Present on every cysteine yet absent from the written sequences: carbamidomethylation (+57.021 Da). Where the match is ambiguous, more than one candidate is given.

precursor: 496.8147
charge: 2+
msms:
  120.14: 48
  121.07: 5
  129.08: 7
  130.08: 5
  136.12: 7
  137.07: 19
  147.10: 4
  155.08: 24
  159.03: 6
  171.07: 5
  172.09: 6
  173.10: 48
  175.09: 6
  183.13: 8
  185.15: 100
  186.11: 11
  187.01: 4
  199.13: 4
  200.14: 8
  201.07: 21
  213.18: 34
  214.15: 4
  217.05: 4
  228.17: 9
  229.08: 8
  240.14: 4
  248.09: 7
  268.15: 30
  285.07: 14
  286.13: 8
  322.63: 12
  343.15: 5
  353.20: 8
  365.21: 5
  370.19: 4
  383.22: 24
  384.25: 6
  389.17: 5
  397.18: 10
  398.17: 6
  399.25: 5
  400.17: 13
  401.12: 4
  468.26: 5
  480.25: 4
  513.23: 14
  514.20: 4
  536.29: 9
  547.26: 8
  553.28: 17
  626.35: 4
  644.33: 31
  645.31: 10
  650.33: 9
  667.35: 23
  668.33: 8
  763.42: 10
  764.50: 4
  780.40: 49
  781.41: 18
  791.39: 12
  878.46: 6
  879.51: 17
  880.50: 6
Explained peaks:
y1	155.08
y2	268.15
y3	383.22
y5	553.28
y6	667.35
y7	780.40
y8	879.51
b2	213.18
y1-H2O	137.07
y3-H2O	365.21
y5-NH3	536.29
y6-NH3	650.33
y7-NH3	763.42
b5-NH3	480.25
a2	185.15
y3 iso1	384.25
y6 iso1	668.33
y7-NH3 iso1	764.50
y7 iso1	781.41
y8 iso1	880.50
Peptide call: IVLNGIDLK(+8) (almost certain)
Modifications: a heavy SILAC label on K9 | Chemical formula: C39[13C]6H81N9[15N]2O13 | Monoisotopic mass: 991.6157 Da | Intensity explained: 49% | Backbone bonds with an ion: 7 of 8 | Protein match: UDP-N-acetylglucosamine--peptide N-acetylglucosaminyltransferase 110 kDa subunit (OGT, O15294) | Protein positions: 734-742 | Protein's organism: Homo sapiens | Order not shown by the fragments: G5-I6

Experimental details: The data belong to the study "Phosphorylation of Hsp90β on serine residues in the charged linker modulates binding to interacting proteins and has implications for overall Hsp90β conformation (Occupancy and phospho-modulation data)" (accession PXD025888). The sample derives from Homo sapiens. The data come from Orbitrap Fusion. Fragment masses are of low resolution, good to about 0.5 m/z.